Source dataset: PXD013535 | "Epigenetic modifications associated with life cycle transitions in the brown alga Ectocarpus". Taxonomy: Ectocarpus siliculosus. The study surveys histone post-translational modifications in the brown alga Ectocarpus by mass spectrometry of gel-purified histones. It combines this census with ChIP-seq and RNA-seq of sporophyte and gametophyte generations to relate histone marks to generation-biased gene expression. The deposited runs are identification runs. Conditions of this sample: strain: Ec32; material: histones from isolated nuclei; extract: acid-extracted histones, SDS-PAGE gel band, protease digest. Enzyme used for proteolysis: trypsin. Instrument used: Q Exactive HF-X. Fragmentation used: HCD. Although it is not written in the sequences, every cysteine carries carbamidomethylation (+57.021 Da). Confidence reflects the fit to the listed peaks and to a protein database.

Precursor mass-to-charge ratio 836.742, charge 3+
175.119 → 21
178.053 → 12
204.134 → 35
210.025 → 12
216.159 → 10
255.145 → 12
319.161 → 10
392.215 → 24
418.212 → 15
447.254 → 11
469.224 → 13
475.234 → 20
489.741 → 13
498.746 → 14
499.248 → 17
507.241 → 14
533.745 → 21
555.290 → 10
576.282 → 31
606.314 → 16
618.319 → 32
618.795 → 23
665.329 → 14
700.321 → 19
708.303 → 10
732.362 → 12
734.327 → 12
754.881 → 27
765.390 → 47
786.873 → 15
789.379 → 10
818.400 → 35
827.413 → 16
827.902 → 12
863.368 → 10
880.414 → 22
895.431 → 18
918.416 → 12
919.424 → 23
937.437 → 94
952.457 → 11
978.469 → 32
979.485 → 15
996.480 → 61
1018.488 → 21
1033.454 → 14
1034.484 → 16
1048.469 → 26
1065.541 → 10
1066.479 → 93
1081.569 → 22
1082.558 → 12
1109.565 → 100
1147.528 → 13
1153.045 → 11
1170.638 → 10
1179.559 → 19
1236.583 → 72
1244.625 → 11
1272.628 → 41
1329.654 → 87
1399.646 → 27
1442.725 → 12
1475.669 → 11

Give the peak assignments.
y2 at 204.134 | y3 at 319.161 | y4 at 447.254 | y6 at 618.319 | y7 at 765.390 | y8 at 880.414 | y9 at 937.437 | y9^2+ at 469.224 | y10 at 1066.479 | y10^2+ at 533.745 | y11 at 1179.559 | y12 at 1236.583 | y12^2+ at 618.795 | y13 at 1399.646 | y13^2+ at 700.321 | b6 at 732.362 | b7 at 895.431 | b8 at 996.480 | b8^2+ at 498.746 | b9 at 1109.565 | b9^2+ at 555.290 | b10 at 1272.628 | b11 at 1329.654 | b11^2+ at 665.329 | b12 at 1442.725 | b20^2+ at 1153.045 | y9-H2O at 919.424 | y10-H2O at 1048.469 | b8-H2O at 978.469 | b8-H2O^2+ at 489.741 | a9 at 1081.569 | a10 at 1244.625 | b8^2+ isotope at 499.248

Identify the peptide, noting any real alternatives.
LMTRETYTLYGIEGDFGNKDGK
Estimated probability: 99%
Competing matches: none close

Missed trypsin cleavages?
2, namely after R4 and K19.

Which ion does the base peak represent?
m/z: 1109.565 | Ion: b9 | Description: the first 9 residues (LMTRETYTL), charge 1+